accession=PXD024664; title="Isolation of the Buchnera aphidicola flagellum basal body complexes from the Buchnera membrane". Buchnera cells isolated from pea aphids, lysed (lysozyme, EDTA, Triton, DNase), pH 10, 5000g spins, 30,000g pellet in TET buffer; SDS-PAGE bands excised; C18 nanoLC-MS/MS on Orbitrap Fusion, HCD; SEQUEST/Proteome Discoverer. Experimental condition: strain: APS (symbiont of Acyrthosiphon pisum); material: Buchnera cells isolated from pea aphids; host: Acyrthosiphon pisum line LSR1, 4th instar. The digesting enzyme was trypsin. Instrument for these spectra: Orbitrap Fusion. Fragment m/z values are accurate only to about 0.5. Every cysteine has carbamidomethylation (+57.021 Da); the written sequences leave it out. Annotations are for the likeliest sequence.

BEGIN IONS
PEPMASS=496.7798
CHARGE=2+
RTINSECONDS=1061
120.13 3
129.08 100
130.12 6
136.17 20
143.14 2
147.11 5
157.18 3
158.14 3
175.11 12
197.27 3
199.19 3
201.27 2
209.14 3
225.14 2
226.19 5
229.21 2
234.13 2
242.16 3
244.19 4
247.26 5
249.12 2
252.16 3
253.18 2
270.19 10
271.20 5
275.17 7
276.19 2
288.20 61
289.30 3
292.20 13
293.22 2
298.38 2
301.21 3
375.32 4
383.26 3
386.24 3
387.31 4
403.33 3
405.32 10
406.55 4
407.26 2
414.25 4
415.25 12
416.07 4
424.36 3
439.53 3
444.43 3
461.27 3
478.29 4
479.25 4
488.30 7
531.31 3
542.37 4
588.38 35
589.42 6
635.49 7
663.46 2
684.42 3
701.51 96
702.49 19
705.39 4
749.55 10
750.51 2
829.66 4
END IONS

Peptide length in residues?
8 residues in total.

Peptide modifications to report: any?
The answer is no.

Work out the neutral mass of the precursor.
Evaluating 2 × (m/z − 1.00728) gives 991.545 Da.

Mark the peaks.
175.11 (y1+ +R), 288.20 (y2+ +I), 403.33 (y3+ +D), 531.31 (y4+ +Q), 588.38 (y5+ +G), 701.51 (y6+ +L), 415.25 (y7++ +K), 292.20 (b2+ +YK), 405.32 (b3+ +L), 705.39 (b6+ +GQD), 157.18 (y1-H2O+), 270.19 (y2-H2O+), 386.24 (y3-NH3+), 684.42 (y6-NH3+), 275.17 (b2-NH3+), 387.31 (b3-H2O+), 589.42 (y5+ isotope), 702.49 (y6+ isotope)

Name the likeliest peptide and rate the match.
#1 YKLGQDIR (prob. 99%)

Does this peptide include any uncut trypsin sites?
1: after K2.

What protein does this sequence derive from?
Enolase (eno, P57492), residues 235 to 242.

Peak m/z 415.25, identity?
Assignment for m/z 415.25: y7++, i.e. the last 7 residues (KLGQDIR), charge 2+.